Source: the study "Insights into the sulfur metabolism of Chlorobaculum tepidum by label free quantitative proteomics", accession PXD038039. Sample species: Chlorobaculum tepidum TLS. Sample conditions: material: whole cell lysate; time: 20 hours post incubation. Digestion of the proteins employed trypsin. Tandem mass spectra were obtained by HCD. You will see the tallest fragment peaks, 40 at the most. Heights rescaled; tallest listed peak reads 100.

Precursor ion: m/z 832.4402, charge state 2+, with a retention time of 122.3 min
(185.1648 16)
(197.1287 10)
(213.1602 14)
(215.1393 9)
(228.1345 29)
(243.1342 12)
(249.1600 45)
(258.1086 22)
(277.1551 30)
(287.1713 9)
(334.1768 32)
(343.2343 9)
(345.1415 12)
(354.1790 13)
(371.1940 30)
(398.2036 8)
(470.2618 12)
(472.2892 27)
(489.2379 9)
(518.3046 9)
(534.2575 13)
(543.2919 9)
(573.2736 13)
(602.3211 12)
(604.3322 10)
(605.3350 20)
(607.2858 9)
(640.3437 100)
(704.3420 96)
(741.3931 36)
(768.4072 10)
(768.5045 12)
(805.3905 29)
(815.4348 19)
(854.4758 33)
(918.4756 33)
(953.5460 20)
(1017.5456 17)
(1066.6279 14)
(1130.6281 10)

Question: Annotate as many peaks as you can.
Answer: y(6) at 607.29; y(7) at 704.34; y(8) at 805.39; y(9) at 918.48; y(10) at 1017.55; y(11) at 1130.63; b(2) at 277.16; b(3) at 334.18; b(5) at 534.26; y(3)-CH4SO at 287.17; y(6)-CH4SO at 543.29; y(7)-CH4SO at 640.34; y(8)-CH4SO at 741.39; y(9)-CH4SO at 854.48; y(10)-CH4SO at 953.55; y(11)-CH4SO at 1066.63; a(2) at 249.16; internal GAE at 258.11; internal PGAQ at 354.18; internal LGAE at 371.19

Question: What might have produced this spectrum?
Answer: YLGAELVLTPGAQGM[+15.9949]K [0.99]